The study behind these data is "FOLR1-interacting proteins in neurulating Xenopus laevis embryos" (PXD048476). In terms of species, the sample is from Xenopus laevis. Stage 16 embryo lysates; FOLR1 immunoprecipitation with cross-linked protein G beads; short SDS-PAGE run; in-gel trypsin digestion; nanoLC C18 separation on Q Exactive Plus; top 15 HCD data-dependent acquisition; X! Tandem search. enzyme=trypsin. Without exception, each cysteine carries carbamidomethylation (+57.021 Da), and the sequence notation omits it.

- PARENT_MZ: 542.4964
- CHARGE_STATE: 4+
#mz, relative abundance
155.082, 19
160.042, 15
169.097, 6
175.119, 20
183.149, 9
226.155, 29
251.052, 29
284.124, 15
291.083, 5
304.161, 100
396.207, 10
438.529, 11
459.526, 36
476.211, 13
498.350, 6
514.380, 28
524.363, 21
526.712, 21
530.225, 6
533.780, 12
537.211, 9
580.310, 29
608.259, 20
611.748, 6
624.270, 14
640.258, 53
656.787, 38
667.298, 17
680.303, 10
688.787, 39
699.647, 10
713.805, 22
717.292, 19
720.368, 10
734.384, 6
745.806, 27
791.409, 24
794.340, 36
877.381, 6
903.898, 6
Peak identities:
175.119,y1 +R
304.161,y2 +E
476.211,y4 +GD
680.303,y6 +GF
794.340,y8 +GG
611.748,y12 2+
640.258,y13 2+ +G
688.787,y14 2+ +P
459.526,y14 3+
717.292,y15 2+ +G
745.806,y16 2+ +G
624.270,y20 3+
169.097,b2 +AP
580.310,b6
734.384,b8 +PG
791.409,b9 +G
396.207,b9 2+
877.381,y9-CH4SO
608.259,y13-CH4SO 2+
656.787,y14-CH4SO 2+
713.805,y16-CH4SO 2+
155.082,internal GP
226.155,internal PK
284.124,internal PEG
Sequences that fit:
#1 APKPEGPGGPGGSHM(+15.99)GGGFGDER (confidence 99%)
PTMs: oxidation on M15 | Elemental formula: C90H135N29O32S | Calculated monoisotopic mass: 2165.9549 Da | Cleavages seen: 13 of 22 | Measured neutral mass: 2165.956 Da | Residues whose order the peaks leave open: A1-P2, P4-G6, G12-M15, G18-F19, G20-D21